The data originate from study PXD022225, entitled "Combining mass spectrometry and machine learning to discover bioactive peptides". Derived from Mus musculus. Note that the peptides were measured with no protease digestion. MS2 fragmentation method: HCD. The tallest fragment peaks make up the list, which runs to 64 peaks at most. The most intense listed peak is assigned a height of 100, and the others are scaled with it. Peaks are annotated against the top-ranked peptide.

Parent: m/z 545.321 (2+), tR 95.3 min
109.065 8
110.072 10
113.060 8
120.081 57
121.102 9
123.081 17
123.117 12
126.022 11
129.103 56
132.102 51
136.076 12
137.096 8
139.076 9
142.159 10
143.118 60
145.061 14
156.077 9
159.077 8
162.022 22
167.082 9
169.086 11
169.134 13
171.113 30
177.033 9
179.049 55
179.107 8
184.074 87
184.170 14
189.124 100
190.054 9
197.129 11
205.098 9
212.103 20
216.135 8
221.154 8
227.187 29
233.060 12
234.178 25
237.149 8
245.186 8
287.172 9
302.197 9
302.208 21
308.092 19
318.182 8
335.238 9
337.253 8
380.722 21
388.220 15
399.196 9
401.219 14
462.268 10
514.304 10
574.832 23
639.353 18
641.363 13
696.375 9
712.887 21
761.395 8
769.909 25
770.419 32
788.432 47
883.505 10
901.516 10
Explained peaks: 120.081 -> immonium F, 132.102 -> y1, 159.077 -> b2, 171.113 -> y2-H2O, 189.124 -> y2, 287.172 -> b3, 302.208 -> y3, 318.182 -> int. GFI, 388.220 -> b4, 401.219 -> int. PVGF, 514.304 -> int. PVGFI, 641.363 -> b7, 770.419 -> b8-H2O, 788.432 -> b8, 883.505 -> b9-H2O, 901.516 -> b9
Leading candidate: ASKTPVGFIGL (prob. 99%)
Mods: none
Monoisotopic mass: 1088.6230 Da
Share of listed intensity explained: 35%
Cleavages seen: 7 of 10
Protein: 3-hydroxyisobutyrate dehydrogenase, mitochondrial (Hibadh, Q99L13)
Observed mass: 1088.627 Da